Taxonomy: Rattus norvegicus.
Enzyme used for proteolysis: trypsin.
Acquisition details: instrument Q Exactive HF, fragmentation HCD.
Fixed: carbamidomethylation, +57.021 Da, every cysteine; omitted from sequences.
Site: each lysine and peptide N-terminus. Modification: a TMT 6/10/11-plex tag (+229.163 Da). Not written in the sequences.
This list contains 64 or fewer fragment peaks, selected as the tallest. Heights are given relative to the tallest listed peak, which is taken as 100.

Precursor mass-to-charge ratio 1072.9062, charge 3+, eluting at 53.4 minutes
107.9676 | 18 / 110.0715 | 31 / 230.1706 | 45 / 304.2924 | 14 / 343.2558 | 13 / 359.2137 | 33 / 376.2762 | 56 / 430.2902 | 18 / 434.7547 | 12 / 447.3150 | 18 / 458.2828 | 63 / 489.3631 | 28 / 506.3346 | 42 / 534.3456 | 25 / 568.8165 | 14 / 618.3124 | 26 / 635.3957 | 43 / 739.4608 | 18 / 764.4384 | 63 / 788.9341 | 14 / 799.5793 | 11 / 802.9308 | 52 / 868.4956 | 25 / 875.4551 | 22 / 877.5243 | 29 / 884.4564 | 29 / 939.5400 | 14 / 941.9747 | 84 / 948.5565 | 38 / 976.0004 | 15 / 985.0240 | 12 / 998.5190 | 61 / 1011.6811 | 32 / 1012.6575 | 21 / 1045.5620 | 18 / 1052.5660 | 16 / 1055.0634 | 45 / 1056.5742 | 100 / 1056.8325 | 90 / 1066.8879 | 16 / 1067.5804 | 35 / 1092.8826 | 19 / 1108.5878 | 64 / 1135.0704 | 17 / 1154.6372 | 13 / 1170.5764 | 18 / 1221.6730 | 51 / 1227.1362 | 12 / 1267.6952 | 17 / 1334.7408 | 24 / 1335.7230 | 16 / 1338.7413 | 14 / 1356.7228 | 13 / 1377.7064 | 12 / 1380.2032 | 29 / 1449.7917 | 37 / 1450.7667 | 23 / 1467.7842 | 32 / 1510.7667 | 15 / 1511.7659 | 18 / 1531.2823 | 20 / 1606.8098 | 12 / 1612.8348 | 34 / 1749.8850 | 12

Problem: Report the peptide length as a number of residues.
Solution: 25 residues in total.

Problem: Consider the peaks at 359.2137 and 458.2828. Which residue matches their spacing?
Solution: Observed 99.0691, residue mass 99.0684, matched to valine (V).

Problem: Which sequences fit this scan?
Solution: EVPLAEAQSLAEHYDILCAIETSAK
Confidence in the match: almost certain, 99%

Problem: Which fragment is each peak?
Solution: imm H 110.0715 | intact tag 230.1706 | b1 359.2137 | y1 376.2762 | a2 430.2902 | y2 447.3150 | b2 458.2828 | y3 534.3456 | y4 635.3957 | b5 739.4608 | y5 764.4384 | b13 2+ 802.9308 | b6 868.4956 | y13 2+ 875.4551 | y6 877.5243 | b14 2+ 884.4564 | b7 939.5400 | b15 2+ 941.9747 | y7 948.5565 | b16 2+ 998.5190 | b17 2+ 1055.0634 | precursor-H2O 3+ 1066.8879 | b8 1067.5804 | y8 1108.5878 | b18 2+ 1135.0704 | b9 1154.6372 | b19 2+ 1170.5764 | y9 1221.6730 | b20 2+ 1227.1362 | b10 1267.6952 | y10 1334.7408 | b11 1338.7413 | y23 2+ 1380.2032 | y11 1449.7917 | b12-NH3 1450.7667 | b12 1467.7842 | y12 1612.8348 | y13 1749.8850

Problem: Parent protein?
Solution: Ras-related protein Rab-43 (Rab43, Q53B90), residues 138 to 162; the same sequence is also encoded elsewhere (other genes: 1).

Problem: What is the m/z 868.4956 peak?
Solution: The ion b6 gives the peak at m/z 868.4956; it corresponds to the first 6 residues (EVPLAE), charge 1+.

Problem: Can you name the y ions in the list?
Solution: y1, y2, y3, y4, y5, y6, y7, y8, y9, y10, y11, y12, y13 and y23.